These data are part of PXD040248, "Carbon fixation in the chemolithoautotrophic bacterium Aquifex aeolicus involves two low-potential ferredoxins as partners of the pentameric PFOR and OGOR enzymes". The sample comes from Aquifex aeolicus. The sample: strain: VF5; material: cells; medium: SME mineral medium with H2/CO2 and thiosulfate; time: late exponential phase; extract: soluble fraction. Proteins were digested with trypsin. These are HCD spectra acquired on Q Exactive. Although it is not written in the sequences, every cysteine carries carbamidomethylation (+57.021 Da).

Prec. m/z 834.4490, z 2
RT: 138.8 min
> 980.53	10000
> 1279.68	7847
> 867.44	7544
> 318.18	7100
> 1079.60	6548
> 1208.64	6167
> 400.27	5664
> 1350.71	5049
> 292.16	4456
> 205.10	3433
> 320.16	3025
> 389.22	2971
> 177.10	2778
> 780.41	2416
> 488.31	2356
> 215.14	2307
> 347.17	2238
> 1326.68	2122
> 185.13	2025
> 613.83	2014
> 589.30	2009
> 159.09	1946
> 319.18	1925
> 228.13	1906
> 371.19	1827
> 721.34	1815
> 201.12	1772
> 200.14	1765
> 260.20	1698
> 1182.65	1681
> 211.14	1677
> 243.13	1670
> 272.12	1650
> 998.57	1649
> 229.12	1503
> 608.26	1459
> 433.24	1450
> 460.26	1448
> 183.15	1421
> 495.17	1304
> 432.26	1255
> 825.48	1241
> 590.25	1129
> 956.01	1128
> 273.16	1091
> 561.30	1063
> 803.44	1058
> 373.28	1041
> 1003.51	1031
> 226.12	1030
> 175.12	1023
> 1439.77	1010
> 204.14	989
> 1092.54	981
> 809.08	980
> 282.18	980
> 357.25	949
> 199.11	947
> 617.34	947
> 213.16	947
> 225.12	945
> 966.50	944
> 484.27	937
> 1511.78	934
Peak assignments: 260.20 (y2) | 373.28 (y3) | 488.31 (y4) | 780.41 (y6) | 867.44 (y7) | 980.53 (y8) | 1079.60 (y9) | 1208.64 (y10) | 1279.68 (y11) | 1350.71 (y12) | 205.10 (b2) | 318.18 (b3) | 389.22 (b4) | 460.26 (b5) | 589.30 (b6) | 177.10 (a2) | 561.30 (a6) | 185.13 (internal-IA) | 201.12 (internal-IS) | 213.16 (internal-VI) | 229.12 (internal-EV) | 272.12 (internal-AAE) | 371.19 (internal-AAEV) | 495.17 (internal-SYED)
Top candidate: GFIAAEVISYEDLIK
Estimated confidence: 99%
Mods: none | Error: +1.0 ppm | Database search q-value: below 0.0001 | Measured neutral mass: 1666.883 Da